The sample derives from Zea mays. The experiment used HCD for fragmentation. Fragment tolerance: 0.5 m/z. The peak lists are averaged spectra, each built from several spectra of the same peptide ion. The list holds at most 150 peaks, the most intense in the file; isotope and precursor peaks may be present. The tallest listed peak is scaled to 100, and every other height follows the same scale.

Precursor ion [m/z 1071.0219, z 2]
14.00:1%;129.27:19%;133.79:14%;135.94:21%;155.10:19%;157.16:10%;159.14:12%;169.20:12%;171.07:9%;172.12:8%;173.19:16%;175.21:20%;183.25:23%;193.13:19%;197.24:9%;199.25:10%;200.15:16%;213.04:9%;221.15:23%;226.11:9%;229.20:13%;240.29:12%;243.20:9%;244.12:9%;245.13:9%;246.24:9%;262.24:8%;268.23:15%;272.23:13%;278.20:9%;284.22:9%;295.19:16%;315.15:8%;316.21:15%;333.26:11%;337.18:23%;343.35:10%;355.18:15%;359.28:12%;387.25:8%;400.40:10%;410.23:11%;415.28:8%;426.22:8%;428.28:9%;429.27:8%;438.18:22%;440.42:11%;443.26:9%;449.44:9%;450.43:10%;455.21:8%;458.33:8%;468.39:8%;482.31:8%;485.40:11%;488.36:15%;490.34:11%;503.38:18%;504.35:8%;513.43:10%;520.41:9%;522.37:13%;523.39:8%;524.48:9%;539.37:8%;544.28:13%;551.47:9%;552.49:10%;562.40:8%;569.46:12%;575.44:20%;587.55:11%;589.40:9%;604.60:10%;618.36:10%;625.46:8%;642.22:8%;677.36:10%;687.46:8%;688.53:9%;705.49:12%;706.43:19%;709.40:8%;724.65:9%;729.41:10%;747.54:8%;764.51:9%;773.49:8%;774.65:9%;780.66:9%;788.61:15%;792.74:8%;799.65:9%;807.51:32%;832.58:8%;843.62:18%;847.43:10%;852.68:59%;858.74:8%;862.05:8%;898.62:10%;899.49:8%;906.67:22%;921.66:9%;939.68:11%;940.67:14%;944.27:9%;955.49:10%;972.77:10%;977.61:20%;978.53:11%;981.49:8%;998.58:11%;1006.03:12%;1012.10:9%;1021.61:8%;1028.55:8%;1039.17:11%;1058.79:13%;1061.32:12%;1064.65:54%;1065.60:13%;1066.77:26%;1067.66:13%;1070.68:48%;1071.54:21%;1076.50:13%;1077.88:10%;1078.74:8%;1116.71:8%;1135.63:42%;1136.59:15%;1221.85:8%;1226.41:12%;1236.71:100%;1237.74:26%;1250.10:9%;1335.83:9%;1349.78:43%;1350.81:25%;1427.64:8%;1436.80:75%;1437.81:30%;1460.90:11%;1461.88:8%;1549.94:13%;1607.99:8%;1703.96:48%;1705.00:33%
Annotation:
175.21 → y1 +R
246.24 → y2 +A
359.28 → y3 +I
488.36 → y4 +E
575.44 → y5 +S
706.43 → y6 +M
807.51 → y7 +T
906.67 → y8 +V
977.61 → y9 +A
1064.65 → y10 +S
1135.63 → y11 +A
1236.71 → y12 +T
1349.78 → y13 +I
1436.80 → y14 +S
1549.94 → y15 +L
1703.96 → y17 +PG
852.68 → y17²⁺
221.15 → b2 +GY
278.20 → b3 +G
438.18 → b4 +C[Carbamidomethyl]
705.49 → b7 +PGL
157.16 → y1-H2O
229.20 → y2-NH3
687.46 → b7-H2O
193.13 → a2
410.23 → a4
677.36 → a7
764.51 → a8
978.53 → y9+i
1065.60 → y10+i
1136.59 → y11+i
1237.74 → y12+i
1350.81 → y13+i
1437.81 → y14+i
1705.00 → y17+i
Putative peptide: GYGC[Carbamidomethyl]PGLSITASAVTMSEIAR
ID confidence: high
Elemental formula: C90H149N25O31S2 | Share of listed intensity explained: 42% | Cleavages seen: 18 of 20 | Residues the ladder does not order: G1-Y2, P5-G6